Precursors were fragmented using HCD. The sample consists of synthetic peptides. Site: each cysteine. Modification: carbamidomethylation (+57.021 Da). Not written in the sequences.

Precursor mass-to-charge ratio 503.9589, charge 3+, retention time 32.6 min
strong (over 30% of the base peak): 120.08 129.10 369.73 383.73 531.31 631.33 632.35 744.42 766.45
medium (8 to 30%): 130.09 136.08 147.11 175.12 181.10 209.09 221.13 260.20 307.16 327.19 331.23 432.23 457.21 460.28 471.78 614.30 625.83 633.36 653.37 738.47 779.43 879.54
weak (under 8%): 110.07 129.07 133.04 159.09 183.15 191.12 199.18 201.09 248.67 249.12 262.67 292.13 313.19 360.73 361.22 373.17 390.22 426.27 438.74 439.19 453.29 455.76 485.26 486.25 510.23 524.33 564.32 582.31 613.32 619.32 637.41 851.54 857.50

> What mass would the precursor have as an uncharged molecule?
1508.855 Da [(m/z − 1.00728) × 3].

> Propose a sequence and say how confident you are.
1) RKPAAELIQAAWR - 99%

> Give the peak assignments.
{"175.12": "y1", "432.23": "y3", "631.33": "y5", "744.42": "y6", "857.50": "y7", "453.29": "b4", "524.33": "b5", "262.67": "b5²⁺", "653.37": "b6", "327.19": "b6²⁺", "766.45": "b7", "383.73": "b7²⁺", "879.54": "b8", "614.30": "y5-NH3", "485.26": "y8-NH3²⁺", "531.31": "b10-NH3²⁺", "851.54": "a8", "201.09": "internal AE", "159.09": "imm W"}

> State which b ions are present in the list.
b4, b5, b6, b7 and b8.

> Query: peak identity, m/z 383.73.
The peak at m/z 383.73 comes from b7²⁺, that is, the first 7 residues (RKPAAEL), charge 2+.